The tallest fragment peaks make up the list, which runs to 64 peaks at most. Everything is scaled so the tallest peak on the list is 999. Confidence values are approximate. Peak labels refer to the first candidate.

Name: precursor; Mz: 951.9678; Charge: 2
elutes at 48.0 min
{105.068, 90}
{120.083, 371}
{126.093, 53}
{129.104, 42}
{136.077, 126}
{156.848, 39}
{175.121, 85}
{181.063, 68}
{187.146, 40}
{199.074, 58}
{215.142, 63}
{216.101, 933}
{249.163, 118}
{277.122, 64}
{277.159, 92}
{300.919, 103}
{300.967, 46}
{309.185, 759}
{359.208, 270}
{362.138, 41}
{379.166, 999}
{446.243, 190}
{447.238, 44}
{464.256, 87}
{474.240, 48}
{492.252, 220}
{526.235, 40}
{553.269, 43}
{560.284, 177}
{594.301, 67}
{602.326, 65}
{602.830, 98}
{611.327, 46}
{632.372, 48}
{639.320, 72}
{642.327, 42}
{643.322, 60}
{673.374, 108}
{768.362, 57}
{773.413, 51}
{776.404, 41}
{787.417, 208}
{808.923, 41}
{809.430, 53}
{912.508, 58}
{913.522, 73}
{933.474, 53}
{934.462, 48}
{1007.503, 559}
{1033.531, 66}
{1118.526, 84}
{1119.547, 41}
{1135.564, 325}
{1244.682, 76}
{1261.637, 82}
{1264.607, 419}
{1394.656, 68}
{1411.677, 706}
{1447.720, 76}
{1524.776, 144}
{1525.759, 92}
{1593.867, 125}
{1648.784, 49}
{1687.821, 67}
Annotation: 175.121 y1, 359.208 y3, 446.243 y4, 560.284 y5, 673.374 y6, 787.417 y7, 1007.503 y9, 1135.564 y10, 1264.607 y11, 1411.677 y12, 1524.776 y13, 1687.821 y14, 216.101 b2, 379.166 b3, 492.252 b4, 639.320 b5, 768.362 b6, 1118.526 y10-NH3, 1394.656 y12-NH3, 199.074 b2-NH3, 362.138 b3-NH3, 474.240 b4-H2O, 464.256 a4, 611.327 a5, 249.163 int YI-CO, 277.122 int FE, 277.159 int YI, 553.269 int YIFE, 120.083 imm(F), 136.077 imm(Y)
Assignment: SQYIFEQGYNLNSPSR [confident]
Modified residues: none | Bonds covered: 12 of 15 | Precursor neutral mass: 1901.921 Da | Stretches of unproven order: S1-Q2, G8-Y9, P14-S15

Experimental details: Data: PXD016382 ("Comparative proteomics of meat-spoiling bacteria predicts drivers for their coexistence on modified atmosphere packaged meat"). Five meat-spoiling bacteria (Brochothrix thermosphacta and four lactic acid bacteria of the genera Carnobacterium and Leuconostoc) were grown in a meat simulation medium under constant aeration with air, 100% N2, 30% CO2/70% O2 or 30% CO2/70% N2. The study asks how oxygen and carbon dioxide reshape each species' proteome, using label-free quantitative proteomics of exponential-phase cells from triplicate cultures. Recorded for this sample: material: bacterial cells; medium: meat simulation medium; time: exponential growth phase. Proteins were subjected to digestion with trypsin. Instrument used: Q Exactive HF-X. Fragmentation used: HCD.